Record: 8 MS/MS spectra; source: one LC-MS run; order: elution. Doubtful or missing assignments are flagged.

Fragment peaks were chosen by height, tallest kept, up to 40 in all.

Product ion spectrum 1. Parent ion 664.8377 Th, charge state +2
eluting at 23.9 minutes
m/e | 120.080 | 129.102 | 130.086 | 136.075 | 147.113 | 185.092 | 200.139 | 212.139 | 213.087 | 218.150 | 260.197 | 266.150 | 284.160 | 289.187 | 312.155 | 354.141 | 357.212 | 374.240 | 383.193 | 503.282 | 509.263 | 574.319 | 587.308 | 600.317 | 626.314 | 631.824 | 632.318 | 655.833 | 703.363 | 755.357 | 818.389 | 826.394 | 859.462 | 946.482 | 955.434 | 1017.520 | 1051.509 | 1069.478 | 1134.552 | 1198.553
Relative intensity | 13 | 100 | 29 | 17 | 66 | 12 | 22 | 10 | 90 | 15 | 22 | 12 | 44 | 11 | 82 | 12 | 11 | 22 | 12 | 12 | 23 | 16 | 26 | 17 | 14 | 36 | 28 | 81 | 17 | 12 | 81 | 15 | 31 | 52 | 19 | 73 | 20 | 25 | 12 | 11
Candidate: [Delta:H(2)C(2)]-EGVAKDEAENLK
Match confidence: 0.90
Calculated mass: 1327.6620 Da
Intensity explained: 80%
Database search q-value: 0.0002
Marked peaks:
y1-H2O 129.102
y1-NH3 130.086
y1 147.113
a2 185.092
internal AK 200.139
b2 213.087
y2 260.197
a3 284.160
b3 312.155
y3-NH3 357.212
y3 374.240
b4 383.193
y4 503.282
y9++ 509.263
y5 574.319
y11++ 587.308
b6 626.314
precursor-H2O++ 655.833
y6 703.363
b7 755.357
y7 818.389
b8 826.394
y8 946.482
b9 955.434
y9 1017.520
b10 1069.478

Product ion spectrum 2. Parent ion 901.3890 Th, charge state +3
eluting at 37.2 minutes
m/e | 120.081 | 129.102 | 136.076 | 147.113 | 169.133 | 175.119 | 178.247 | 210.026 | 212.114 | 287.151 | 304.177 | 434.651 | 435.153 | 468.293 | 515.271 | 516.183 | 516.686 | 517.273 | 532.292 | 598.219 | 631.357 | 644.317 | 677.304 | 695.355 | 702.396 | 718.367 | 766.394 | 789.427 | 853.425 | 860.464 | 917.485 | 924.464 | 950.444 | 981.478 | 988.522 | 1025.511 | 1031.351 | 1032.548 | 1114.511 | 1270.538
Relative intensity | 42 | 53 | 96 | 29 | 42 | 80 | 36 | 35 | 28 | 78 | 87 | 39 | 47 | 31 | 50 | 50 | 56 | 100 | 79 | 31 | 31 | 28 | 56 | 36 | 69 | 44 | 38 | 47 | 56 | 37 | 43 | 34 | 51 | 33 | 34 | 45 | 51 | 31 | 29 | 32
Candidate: FRPNEGNYYESPVATASAYPLM[Oxidation]R, carrying an iron(III) ion in place of three protons (+52.911 Da) at an undetermined site
Match confidence: 0.85
Marked peaks:
immonium F 120.081
immonium Y 136.076
y1 175.119
b2-NH3 287.151
b2 304.177
b7++ 434.651
y4-CH4SO 468.293
b4 515.271
b8++ 516.183
b8++ isotope 516.686
y4 532.292
y5-CH4SO 631.357
y5 695.355
y6-CH4SO 702.396
y6 766.394
y7-CH4SO 789.427
y7 853.425
y8-CH4SO 860.464
y8 924.464
y9 1025.511
b8 1031.351
y10-CH4SO 1032.548

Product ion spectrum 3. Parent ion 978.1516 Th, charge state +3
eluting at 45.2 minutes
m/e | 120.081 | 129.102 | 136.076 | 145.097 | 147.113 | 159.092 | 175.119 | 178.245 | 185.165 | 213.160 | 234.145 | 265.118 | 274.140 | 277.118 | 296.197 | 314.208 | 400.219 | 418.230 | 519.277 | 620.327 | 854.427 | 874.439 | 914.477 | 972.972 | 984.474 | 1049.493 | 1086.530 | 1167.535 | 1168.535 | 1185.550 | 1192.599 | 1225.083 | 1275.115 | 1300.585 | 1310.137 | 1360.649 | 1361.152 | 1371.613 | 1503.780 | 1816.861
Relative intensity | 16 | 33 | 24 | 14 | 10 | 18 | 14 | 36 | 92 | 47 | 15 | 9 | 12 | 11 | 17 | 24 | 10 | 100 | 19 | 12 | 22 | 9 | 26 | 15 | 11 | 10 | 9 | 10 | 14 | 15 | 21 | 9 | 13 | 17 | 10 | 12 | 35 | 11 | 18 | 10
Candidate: VITATFELDKLSDKADW[Oxidation]ESFTTPSSK
Match confidence: 0.40
Marked peaks:
immonium F 120.081
y1-H2O 129.102
y1 147.113
immonium W 159.092
a2 185.165
b2 213.160
y2 234.145
internal TAT 274.140
internal FE 277.118
b3-H2O 296.197
b3 314.208
y4-H2O 400.219
y4 418.230
y5 519.277
y6 620.327
y8 854.427
y10-H2O 1167.535
y10-H2O isotope 1168.535
y10 1185.550
y11 1300.585
y23++ 1310.137
y24++ 1360.649
y24++ isotope 1361.152
y12 1371.613

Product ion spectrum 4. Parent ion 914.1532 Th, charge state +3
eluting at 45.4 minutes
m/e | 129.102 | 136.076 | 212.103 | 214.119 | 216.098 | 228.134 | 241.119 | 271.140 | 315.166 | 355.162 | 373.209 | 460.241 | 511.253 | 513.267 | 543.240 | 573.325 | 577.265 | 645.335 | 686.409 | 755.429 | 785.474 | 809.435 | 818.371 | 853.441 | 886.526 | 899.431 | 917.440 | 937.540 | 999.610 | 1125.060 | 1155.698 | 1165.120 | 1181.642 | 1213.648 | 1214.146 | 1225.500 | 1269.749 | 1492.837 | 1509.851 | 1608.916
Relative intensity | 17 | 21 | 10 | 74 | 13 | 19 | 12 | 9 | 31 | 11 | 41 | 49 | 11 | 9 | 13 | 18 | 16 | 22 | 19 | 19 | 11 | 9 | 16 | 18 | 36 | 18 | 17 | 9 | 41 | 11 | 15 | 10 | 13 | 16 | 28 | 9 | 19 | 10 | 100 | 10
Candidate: VNTPGSVSDM[Oxidation]KVPE[Methyl]NGVLTVLISPEK
Match confidence: 0.85
Calculated mass: 2739.4364 Da
Intensity explained: 77%
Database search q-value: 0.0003
Marked peaks:
y1-H2O 129.102
b2 214.119
internal NT 216.098
internal PE[Methyl] 241.119
internal NGV 271.140
b3 315.166
internal PE[Methyl]N 355.162
y3 373.209
y4 460.241
internal PE[Methyl]NGV 511.253
internal PGSVSD 543.240
y5 573.325
y6 686.409
y14++ 755.429
y7 785.474
y23+++ 809.435
y8 886.526
y9 999.610
y11 1155.698
y22++ 1165.120
y23-CH4SO++ 1181.642
y23++ 1213.648
y23++ isotope 1214.146
y12 1269.749
y14-NH3 1492.837
y14 1509.851
y15 1608.916

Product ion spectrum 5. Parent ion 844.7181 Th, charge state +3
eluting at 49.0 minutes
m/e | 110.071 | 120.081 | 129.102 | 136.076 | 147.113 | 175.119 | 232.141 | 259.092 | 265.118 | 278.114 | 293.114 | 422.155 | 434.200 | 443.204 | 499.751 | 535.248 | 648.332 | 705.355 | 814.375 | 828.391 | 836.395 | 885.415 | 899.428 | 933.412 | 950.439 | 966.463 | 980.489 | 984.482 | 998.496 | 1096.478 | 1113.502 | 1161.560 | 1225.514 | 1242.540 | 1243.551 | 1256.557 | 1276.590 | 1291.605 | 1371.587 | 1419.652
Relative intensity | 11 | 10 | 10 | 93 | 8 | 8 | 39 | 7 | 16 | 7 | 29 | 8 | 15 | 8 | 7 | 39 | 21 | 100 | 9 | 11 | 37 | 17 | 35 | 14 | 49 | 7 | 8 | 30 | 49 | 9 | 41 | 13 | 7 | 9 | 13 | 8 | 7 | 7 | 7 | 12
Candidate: GFHTE[Methyl]LEAVYEEYNMGLTSDGR
Match confidence: 0.45
Could also be: GFHTELE[Methyl]AVYEEYNMGLTSDGR - 0.45
The peaks do not settle the modification site.
Marked peaks for the leading candidate:
immonium H 110.071
immonium F 120.081
immonium Y 136.076
y1 175.119
y2 232.141
internal EE 259.092
internal YE-CO 265.118
internal YN 278.114
internal YE 293.114
internal YEE 422.155
y4 434.200
b4 443.204
b9++ 499.751
y5 535.248
y6 648.332
y7 705.355
b7 828.391
y8 836.395
b8 899.428
y9-NH3 933.412
y9 950.439
b9-H2O 980.489
b9 998.496
y10-NH3 1096.478
y10 1113.502
b10 1161.560
y11-NH3 1225.514
y11 1242.540
y11 isotope 1243.551
y12 1371.587
b12 1419.652

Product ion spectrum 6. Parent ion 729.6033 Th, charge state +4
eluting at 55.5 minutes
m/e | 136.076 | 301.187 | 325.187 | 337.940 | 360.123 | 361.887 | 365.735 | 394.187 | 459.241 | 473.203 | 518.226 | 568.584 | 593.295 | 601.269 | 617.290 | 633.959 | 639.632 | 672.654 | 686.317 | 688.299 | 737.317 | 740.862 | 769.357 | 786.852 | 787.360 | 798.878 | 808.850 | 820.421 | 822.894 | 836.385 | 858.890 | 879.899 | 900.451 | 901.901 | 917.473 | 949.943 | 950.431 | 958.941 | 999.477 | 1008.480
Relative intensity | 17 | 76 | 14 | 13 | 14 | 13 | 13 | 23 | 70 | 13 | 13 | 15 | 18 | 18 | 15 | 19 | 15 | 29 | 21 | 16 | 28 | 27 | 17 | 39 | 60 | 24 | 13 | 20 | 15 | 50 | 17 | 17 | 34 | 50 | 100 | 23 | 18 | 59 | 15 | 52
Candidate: VPM[Oxidation]DINTIVGTYDVVMPVPGAVYEPGK plus a calcium ion in place of two protons (+37.947 Da), site not determined
Match confidence: 0.40
Marked peaks:
immonium Y 136.076
y3 301.187
internal VPGA 325.187
internal PM[Oxidation]D 360.123
y9++ 459.241
internal PM[Oxidation]DI 473.203
y5 593.295
internal PGAVYE 617.290
b6 686.317
internal PM[Oxidation]DINT 688.299
b7-H2O 769.357
b7 787.360
y8 820.421
y16++ 879.899
b8 900.451
y9 917.473
y18-H2O++ 949.943
y18-NH3++ 950.431
y18++ 958.941
y19-H2O++ 999.477
y19++ 1008.480

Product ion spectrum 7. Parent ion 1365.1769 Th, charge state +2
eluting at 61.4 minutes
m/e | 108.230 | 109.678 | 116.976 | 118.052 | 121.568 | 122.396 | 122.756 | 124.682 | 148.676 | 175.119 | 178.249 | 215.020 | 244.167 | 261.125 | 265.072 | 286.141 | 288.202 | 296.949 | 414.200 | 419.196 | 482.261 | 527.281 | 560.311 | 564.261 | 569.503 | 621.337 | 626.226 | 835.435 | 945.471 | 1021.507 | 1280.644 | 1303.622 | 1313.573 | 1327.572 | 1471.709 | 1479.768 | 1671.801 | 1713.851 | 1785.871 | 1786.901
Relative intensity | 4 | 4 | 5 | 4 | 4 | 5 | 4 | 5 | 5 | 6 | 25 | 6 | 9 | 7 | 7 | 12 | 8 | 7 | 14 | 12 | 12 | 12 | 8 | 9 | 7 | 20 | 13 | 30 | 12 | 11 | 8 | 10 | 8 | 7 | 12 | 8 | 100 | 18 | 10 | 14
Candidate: DGLQLLSM[Oxidation]AIPYQYVADE[Methyl]APSYVR
Match confidence: 0.40
Marked peaks:
y1 175.119
internal PY 261.125
b3 286.141
b4 414.200
internal LSM[Oxidation]A 419.196
b5 527.281
y5 621.337
y7 835.435
b9 945.471
y9 1021.507
y14 1671.801

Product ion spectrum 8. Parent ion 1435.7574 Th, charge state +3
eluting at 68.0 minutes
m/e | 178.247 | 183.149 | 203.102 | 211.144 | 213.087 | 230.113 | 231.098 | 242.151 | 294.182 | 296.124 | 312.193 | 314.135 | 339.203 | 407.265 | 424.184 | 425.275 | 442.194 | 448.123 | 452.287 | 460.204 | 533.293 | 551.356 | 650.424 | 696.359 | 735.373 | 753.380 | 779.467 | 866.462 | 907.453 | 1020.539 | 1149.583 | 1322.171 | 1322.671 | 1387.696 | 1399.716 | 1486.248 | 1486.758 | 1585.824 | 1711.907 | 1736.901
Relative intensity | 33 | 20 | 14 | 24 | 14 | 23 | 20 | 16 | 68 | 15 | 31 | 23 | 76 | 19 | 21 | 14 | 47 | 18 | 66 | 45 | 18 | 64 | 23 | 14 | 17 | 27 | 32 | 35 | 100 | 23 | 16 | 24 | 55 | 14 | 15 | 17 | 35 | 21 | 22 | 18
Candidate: [Acetyl]-STTQPLTLPLQLVVEPAAGTTMSELVVSHIELPNYTEVGK
Match confidence: 0.40
Marked peaks:
internal PL-CO 183.149
a2 203.102
internal PL 211.144
b2-H2O 213.087
internal TQ 230.113
b2 231.098
internal LQ 242.151
internal PLT-H2O 294.182
internal PLT 312.193
b3-H2O 314.135
internal QPL 339.203
internal PLTL 425.275
b4-H2O 442.194
internal LPLQ 452.287
b4 460.204
y5 533.293
internal PLQLV 551.356
internal PLQLVV 650.424
y6 696.359
y13-NH3++ 735.373
b7-H2O 753.380
b8-H2O 866.462
y8 907.453
y9 1020.539
y10 1149.583
y25++ 1322.171
y25++ isotope 1322.671
y12 1399.716
y13 1486.758
y14 1585.824

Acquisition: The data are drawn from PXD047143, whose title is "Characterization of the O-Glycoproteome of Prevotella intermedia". The biological source of the sample is Prevotella intermedia ATCC 25611 = DSM 20706. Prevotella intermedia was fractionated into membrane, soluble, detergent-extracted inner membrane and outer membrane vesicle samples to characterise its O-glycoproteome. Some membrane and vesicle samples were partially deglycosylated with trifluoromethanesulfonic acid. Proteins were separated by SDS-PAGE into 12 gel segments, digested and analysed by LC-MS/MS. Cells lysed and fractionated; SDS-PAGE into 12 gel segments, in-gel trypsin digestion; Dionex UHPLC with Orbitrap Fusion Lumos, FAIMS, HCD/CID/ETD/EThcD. The sample: strain: ATCC 25611. For digestion, trypsin was used. Recorded on Orbitrap Fusion Lumos.